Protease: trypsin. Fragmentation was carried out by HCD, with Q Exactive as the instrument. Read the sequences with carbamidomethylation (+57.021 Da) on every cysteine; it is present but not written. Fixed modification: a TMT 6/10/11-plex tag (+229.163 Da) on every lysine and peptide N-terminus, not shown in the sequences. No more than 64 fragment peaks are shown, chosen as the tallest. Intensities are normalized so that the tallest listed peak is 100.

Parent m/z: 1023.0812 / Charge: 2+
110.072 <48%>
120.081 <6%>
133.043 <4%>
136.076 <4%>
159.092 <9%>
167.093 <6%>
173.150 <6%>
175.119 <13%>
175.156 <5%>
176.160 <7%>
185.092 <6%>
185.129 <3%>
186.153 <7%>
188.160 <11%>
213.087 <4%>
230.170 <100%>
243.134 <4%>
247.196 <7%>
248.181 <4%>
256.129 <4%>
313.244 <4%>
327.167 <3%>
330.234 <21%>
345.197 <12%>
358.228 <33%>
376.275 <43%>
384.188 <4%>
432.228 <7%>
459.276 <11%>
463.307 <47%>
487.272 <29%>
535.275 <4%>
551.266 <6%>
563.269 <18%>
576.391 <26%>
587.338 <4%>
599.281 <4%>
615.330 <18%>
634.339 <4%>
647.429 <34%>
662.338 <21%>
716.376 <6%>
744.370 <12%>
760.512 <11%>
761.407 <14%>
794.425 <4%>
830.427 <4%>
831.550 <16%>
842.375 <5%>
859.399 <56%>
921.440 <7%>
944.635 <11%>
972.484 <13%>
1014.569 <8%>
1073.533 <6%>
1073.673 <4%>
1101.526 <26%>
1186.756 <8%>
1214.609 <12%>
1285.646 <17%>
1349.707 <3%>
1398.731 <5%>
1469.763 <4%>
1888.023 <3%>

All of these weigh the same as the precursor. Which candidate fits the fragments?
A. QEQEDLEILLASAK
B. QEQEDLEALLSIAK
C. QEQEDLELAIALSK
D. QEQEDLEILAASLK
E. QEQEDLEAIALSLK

C, which is QEQEDLELAIALSK.

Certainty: 99%
Peak labels:
  376.275 y1
  463.307 y2
  576.391 y3
  647.429 y4
  760.512 y5
  831.550 y6
  944.635 y7
  1073.673 y8
  1186.756 y9
  358.228 b1
  487.272 b2
  615.330 b3
  744.370 b4
  859.399 b5
  972.484 b6
  1101.526 b7
  1214.609 b8
  1285.646 b9
  1398.731 b10
  1469.763 b11
  842.375 b5-17
  330.234 a1
  459.276 a2
  587.338 a3
  716.376 a4
  1073.533 a7
  1014.569 prec-17(2+)
  185.129 LA internal
  243.134 LE internal
  230.170 whole tag
Looks chimeric with: DSMVVCWGHPDSDGGSEIINYIVER (3+, m/z 1022.15): y1 175.119, b2 432.228, b3 563.269, b4 662.338, b5 761.407, b6 921.440, y12 1349.707